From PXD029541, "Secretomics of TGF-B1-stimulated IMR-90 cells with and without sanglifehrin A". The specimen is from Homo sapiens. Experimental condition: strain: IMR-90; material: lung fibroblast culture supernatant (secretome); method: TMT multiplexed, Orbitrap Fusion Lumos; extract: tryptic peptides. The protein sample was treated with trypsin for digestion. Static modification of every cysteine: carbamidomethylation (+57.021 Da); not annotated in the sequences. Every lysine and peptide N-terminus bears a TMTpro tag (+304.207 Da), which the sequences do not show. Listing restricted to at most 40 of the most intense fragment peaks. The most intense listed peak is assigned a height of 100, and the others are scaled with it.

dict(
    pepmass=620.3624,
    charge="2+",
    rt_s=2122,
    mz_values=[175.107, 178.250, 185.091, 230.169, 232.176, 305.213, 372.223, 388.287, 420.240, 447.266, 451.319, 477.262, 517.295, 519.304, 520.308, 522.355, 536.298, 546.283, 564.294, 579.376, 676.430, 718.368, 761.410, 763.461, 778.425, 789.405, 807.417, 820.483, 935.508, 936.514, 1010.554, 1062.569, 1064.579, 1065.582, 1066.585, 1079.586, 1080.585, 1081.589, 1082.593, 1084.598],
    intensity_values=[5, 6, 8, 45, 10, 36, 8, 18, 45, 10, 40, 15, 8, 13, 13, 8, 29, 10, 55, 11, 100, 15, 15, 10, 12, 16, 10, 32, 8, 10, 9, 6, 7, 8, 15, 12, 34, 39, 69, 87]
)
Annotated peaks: {"y4": 676.43, "b3": 564.29, "b1": 420.24, "y1": 451.32, "intact tag": 305.21, "y6": 820.48, "a3": 536.30, "b6": 789.41, "b2": 477.26, "a6": 761.41, "b5": 718.37, "y3": 579.38, "y5": 763.46, "b3-H2O": 546.28, "int(SP)": 185.09, "y2": 522.36}
Best candidate: DGSPGAK, almost certain, 99%
Elemental formula: C41[13C]14H92N10[15N]4O17
Matched intensity: 49%
Backbone bonds with an ion: 6 of 6
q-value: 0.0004
Protein match: Collagen alpha-1(I) chain (COL1A1, P02452)
Location: 1027-1033
Observed mass: 1238.710 Da
Order taken from the database: none